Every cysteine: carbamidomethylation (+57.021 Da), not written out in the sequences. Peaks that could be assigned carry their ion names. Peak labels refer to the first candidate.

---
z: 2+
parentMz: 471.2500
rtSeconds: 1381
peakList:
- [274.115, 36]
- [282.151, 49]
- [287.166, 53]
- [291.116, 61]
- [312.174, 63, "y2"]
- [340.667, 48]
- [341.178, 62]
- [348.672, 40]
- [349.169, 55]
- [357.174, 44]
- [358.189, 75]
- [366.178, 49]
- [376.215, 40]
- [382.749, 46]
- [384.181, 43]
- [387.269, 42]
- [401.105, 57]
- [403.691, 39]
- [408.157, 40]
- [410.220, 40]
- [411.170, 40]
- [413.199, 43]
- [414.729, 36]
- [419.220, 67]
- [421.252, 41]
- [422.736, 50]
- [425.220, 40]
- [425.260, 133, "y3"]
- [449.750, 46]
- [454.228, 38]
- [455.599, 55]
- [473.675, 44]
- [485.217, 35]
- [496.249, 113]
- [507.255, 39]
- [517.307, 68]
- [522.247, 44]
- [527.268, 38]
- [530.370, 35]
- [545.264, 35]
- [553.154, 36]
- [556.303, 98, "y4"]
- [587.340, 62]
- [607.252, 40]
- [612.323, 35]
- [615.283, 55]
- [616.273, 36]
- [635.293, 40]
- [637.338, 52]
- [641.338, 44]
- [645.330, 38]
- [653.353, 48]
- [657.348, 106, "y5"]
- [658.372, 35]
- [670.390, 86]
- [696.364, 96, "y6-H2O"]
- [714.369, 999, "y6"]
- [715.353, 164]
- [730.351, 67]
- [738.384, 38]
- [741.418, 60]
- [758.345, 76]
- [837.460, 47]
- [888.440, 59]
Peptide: NLGTMLHR (confidence 99%)
PTMs: none | Chemical formula: C39H68N14O11S | Mass error: -6.2 ppm | Matched intensity: 34% | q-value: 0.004 | Protein: N-succinylarginine dihydrolase 1 (astB1, Q9AAL4) | Protein's organism: Caulobacter vibrioides | Neutral mass: 940.485 Da

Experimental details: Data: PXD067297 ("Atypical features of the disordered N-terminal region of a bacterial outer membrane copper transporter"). The sample material stems from Caulobacter vibrioides NA1000. The sample: strain: NA1000; medium: PYE. The proteins had been digested by trypsin. Source instrument: timsTOF Pro.